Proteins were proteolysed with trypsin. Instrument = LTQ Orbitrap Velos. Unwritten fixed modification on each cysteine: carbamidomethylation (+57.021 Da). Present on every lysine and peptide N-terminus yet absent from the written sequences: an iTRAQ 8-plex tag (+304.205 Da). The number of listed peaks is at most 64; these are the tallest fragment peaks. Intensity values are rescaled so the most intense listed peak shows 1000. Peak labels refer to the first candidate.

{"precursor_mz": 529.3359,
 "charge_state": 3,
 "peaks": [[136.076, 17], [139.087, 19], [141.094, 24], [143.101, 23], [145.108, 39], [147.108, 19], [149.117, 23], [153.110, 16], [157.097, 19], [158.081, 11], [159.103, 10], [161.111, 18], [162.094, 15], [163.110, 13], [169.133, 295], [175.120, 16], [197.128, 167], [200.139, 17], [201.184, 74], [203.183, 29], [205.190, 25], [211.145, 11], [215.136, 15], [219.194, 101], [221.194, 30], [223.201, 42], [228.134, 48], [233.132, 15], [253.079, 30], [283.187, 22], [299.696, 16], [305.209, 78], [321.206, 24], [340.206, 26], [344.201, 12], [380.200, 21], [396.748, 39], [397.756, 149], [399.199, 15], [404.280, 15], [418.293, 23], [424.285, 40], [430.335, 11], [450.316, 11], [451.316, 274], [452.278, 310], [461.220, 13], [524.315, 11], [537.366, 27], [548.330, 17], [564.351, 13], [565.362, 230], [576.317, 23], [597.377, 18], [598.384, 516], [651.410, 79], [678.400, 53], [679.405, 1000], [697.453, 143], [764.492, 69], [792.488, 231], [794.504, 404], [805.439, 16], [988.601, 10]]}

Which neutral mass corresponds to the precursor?
Subtract 1.00728 from the m/z and multiply the result by 3: 1584.986 Da.

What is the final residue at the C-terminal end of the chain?
K = lysine.

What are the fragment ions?
y1 451.316
y2 598.384
y2++ 299.696
y3 697.453
y4 794.504
y4++ 397.756
b1 452.278
b2 565.362
b3 679.405
b4 792.488
b6 988.601
a1 424.285
a2 537.366
a3 651.410
a4 764.492
internal-PV-CO 169.133
internal-PV 197.128
internal-LN-CO 200.139
internal-IP 211.145
internal-LN 228.134
tag ion 305.209

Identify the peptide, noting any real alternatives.
FLNIPVFK
Conf.: very strong

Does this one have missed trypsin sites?
No missed sites.

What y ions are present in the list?
y1, y2, y3 and y4.

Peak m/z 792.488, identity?
The peak at m/z 792.488 belongs to b4, i.e. the first 4 residues (FLNI), charge 1+.

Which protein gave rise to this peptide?
Glycosyl transferase CAP10 domain-containing protein (PHATRDRAFT_44629, B7FUQ9), residues 205 to 212.